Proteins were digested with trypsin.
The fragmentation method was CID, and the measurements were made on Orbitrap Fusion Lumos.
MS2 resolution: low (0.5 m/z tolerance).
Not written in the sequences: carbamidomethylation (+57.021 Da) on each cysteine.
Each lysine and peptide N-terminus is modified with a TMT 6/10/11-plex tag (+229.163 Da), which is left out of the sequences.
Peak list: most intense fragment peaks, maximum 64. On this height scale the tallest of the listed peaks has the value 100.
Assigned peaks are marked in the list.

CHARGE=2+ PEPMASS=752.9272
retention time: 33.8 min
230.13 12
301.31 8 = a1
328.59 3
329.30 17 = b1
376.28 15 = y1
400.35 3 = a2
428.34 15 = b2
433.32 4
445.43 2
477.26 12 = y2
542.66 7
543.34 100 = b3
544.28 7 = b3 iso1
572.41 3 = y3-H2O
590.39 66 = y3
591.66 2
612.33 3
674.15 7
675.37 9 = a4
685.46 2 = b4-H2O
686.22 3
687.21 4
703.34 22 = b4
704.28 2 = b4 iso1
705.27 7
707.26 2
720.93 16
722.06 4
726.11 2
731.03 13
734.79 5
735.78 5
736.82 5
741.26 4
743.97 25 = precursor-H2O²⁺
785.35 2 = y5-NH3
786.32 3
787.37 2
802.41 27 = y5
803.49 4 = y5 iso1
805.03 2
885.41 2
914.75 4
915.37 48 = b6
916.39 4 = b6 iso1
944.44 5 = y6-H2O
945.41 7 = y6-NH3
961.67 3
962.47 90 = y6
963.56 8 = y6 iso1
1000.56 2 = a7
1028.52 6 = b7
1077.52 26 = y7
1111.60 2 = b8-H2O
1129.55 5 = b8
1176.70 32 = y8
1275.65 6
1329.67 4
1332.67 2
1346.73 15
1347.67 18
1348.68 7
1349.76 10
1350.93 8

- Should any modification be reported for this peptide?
  No, none.

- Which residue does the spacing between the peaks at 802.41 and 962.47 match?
  That is a gap of 160.06, so it matches cysteine (C) with carbamidomethylation (residue mass 160.03).

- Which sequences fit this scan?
  VVDCPDLTK [confident]

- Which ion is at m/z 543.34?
  m/z 543.34 is b3: the first 3 residues (VVD), charge 1+.

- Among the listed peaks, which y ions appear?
  y1, y2, y3, y5, y6, y7 and y8.

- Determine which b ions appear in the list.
  b1, b2, b3, b4, b6, b7 and b8.

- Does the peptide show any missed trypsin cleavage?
  The peptide contains none.